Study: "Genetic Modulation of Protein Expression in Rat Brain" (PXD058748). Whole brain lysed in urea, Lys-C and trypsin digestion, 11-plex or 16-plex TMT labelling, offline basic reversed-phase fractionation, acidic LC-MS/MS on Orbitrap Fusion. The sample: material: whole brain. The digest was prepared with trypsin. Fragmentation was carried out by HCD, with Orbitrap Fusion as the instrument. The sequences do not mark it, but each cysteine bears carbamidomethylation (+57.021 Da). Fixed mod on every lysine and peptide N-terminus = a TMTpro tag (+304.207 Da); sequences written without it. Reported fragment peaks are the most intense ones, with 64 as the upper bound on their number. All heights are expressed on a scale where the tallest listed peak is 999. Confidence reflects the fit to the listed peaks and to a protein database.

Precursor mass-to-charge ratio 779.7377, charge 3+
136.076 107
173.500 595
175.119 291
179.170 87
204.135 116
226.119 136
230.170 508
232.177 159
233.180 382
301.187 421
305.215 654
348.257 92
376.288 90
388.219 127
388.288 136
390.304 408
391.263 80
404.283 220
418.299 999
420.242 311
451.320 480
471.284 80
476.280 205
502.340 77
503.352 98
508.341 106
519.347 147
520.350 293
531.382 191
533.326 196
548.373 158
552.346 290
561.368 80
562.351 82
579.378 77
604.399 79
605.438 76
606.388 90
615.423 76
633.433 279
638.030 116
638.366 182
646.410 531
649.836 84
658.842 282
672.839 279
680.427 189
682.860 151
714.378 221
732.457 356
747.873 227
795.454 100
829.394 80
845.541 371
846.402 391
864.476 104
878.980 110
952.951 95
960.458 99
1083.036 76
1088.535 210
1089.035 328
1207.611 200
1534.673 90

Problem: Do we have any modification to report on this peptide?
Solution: Modifications to report: none.

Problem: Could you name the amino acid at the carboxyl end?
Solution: Lysine (K).

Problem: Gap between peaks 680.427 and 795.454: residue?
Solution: They sit 115.027 apart, and that matches aspartate (D) (residue mass 115.027).

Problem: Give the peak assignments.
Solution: {"451.320": "y1 +K", "579.378": "y2 +Q", "680.427": "y3 +T", "795.454": "y4 +D", "476.280": "y5++ +R", "846.402": "y11++", "960.458": "y13++ +LD", "418.299": "b1 +I", "531.382": "b2 +L", "646.410": "b3 +D", "829.394": "b11++", "561.368": "y2-H2O", "562.351": "y2-NH3", "390.304": "a1", "136.076": "Y immonium", "305.215": "intact tag"}

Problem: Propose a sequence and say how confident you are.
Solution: {"ILDYSCSQDRDTQK": "99%"}

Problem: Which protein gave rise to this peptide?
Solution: ubiquitinyl hydrolase 1 (Usp9x, A0A0G2K2C7), residues 535 to 548; it is shared, with other genes numbering 1.